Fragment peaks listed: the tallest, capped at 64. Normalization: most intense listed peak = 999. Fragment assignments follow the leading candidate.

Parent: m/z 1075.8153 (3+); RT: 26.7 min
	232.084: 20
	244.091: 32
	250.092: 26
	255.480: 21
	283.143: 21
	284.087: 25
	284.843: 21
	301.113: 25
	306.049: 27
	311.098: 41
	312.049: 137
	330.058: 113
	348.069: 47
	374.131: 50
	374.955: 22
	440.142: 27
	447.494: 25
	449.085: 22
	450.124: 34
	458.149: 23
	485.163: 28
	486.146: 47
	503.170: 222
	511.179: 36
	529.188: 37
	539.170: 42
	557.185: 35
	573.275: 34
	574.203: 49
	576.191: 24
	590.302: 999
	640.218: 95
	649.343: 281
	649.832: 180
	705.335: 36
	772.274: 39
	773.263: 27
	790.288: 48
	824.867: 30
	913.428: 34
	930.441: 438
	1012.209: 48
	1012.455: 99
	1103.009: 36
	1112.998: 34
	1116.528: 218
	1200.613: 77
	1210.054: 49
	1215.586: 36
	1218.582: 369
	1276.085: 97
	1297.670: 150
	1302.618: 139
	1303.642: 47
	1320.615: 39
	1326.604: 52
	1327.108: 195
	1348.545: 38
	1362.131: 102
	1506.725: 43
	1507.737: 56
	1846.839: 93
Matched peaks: 244.091 [internal NE] | 301.113 [internal GNE] | 374.131 [b4] | 485.163 [b5-H2O] | 486.146 [b5-NH3] | 503.170 [b5] | 557.185 [b6-NH3] | 573.275 [y5-NH3] | 574.203 [b6] | 590.302 [y5] | 705.335 [y6] | 772.274 [b8-H2O] | 773.263 [b8-NH3] | 790.288 [b8] | 913.428 [y15^2] | 930.441 [y8] | 1116.528 [y9] | 1210.054 [y21-NH3^2] | 1215.586 [y10] | 1218.582 [y21^2] | 1276.085 [y22^2] | 1302.618 [y11] | 1326.604 [y23^2] | 1362.131 [y24^2]
Suggested sequence: SDGNEATDPNTAQVWAEHSVWPQDPGFNR (90%)
Modifications: none | Chemical formula: C139H197N41O49 | Monoisotopic mass: 3224.4184 Da | Explained intensity: 58% | From protein: Imidazolonepropionase related amidohydrolase (CCNA_02050, A0A0H3C824) | Order not fixed by the main ion series: S1-N4, P9-V14, W15-H18, P22-Q23, P25-R29

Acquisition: Taxon: Caulobacter vibrioides NA1000. The sample: strain: NA1000; material: cells; genotype: wild type; time: exponential phase; medium: PYE; extract: SCX fraction, IMAC phosphopeptide enrichment. Protease: trypsin. MS2 spectra: HCD, acquired on Q Exactive.